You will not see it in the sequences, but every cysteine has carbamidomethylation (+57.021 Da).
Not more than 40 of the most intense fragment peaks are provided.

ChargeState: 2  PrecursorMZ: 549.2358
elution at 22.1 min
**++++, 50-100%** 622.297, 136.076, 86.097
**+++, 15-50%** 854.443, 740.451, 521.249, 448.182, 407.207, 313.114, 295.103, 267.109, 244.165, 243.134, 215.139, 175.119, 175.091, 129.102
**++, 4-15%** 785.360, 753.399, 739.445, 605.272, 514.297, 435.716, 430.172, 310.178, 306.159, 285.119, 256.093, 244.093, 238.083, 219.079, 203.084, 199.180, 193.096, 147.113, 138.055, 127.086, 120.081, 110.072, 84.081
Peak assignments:
175.119: y1+ +R
306.159: y2+ +M
407.207: y3+ +T
521.249: y4+ +N
622.297: y5+ +T
785.360: y6+ +Y
256.093: b3+ +[-17.0265]-QGS
313.114: b4+ +G
605.272: y5-NH3+
238.083: b3-H2O+
295.103: b4-H2O+
285.119: a4+
448.182: internal TNTM
136.076: Y immonium
Putative peptide: [-17.0265]-QGSGYTNTMR
Probability correct: 99%
Competing matches: none close
Chemical formula: C44H68N14O17S; Precursor error: -3.4 ppm; Explained intensity: 50%; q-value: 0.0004; Residues whose order the peaks leave open: Q1-S3

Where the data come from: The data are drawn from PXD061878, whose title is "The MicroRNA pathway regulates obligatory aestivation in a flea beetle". Species: Psylliodes chrysocephalus. Experimental condition: material: whole body, adult females (pool of 4). enzyme=trypsin. Data were collected with HCD fragmentation on Q Exactive.